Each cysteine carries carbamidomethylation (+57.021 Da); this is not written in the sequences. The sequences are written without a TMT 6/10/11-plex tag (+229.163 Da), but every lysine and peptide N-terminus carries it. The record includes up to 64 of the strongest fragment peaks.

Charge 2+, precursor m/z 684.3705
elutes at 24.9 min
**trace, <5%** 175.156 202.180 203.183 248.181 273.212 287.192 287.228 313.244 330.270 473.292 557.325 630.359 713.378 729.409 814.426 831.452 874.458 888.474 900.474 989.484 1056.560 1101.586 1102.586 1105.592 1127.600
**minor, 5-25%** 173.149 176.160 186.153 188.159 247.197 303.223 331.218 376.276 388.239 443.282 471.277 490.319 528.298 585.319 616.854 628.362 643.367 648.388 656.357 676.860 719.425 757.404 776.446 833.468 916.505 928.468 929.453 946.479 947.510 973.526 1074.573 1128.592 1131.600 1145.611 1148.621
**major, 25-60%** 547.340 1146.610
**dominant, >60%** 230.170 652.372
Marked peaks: 376.276 -> y_1; 490.319 -> y_2; 547.340 -> y_3; 648.388 -> y_4; 719.425 -> y_5; 776.446 -> y_6; 833.468 -> y_7; 331.218 -> b_1; 388.239 -> b_2; 473.292 -> y_2-NH3; 916.505 -> y_8-CH4SO; 973.526 -> y_9-CH4SO; 471.277 -> b_3-CH4SO; 528.298 -> b_4-CH4SO; 585.319 -> b_5-CH4SO; 656.357 -> b_6-CH4SO; 757.404 -> b_7-CH4SO; 814.426 -> b_8-CH4SO; 928.468 -> b_9-CH4SO; 303.223 -> a_1; 652.372 -> precursor-CH4SO^2; 230.170 -> tag ion
Likeliest peptide: TGM[Oxidation]GGATGNK
Assignment confidence: 99%
Other possibilities: none in contention
Modified residues: oxidation on M3 | Chemical formula: C50[13C]8H100N14[15N]2O19S | Error: -1.2 ppm | Share of listed intensity explained: 62% | Organism: Mus musculus | Neutral mass: 1366.726 Da | Residues whose order the peaks leave open: none

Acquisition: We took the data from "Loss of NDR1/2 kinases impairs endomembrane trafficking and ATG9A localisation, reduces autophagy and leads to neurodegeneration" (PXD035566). Species sampled: Mus musculus. Experimental condition: strain: C57BL/6J background; material: hippocampus; time: postnatal day 20; extract: total proteome (phospho-enrichment flow-through), high-pH reversed-phase fraction; tmt mix: 5 control and 5 Ndr1/2 double knockout hippocampi; fraction: high-pH fraction 4. The enzyme used for digestion was trypsin. Which instrument and fragmentation? Orbitrap Eclipse and HCD.